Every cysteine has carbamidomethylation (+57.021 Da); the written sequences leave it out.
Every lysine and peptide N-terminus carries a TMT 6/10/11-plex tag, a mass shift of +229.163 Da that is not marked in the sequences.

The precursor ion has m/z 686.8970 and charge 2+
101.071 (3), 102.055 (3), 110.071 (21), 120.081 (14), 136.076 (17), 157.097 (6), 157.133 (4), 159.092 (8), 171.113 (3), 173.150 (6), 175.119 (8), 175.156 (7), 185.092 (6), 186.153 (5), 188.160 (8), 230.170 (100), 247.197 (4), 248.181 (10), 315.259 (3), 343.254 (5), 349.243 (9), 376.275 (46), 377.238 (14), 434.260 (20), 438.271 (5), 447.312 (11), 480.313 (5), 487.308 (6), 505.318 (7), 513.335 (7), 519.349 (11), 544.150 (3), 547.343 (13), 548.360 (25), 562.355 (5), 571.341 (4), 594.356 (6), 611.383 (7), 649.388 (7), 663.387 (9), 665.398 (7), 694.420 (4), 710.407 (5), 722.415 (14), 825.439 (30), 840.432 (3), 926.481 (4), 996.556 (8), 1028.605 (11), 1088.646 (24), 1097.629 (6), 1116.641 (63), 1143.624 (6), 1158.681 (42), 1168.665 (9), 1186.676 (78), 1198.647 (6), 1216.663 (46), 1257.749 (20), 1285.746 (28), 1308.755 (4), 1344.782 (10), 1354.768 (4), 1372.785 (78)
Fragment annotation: 376.275: y(1) +K, 447.312: y(2) +A, 548.360: y(3) +T, 663.387: y(4) +D, 996.556: y(7) +GIY, 377.238: b(1) +F, 434.260: b(2) +G, 547.343: b(3) +I, 710.407: b(4) +Y, 825.439: b(5) +D, 926.481: b(6) +T, 349.243: a(1), 519.349: a(3), 1372.785: p, 120.081: imm. F, 136.076: imm. Y, 230.170: intact tag
Assignment: FGIYDTAK, 99%
Molecular formula: C59[13C]8H103N11[15N]2O17
Precursor error: -0.7 ppm
Intensity explained: 43%
Bonds covered: 7 of 7
From protein: ADP/ATP translocase 2 (SLC25A5, P05141)
Taxon: Homo sapiens
Cleavage: one end was not made by the enzyme

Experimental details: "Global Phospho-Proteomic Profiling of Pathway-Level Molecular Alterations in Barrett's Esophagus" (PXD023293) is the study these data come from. The sample was obtained from Homo sapiens. Conditions of this sample: material: esophageal biopsy; multiplexed: Barrett's esophagus, paired adjacent normal and non-Barrett's control biopsies. The protease used was trypsin. The experiment used Q Exactive HF-X as its mass spectrometer. Note that fragments of known charge are reported as if singly charged.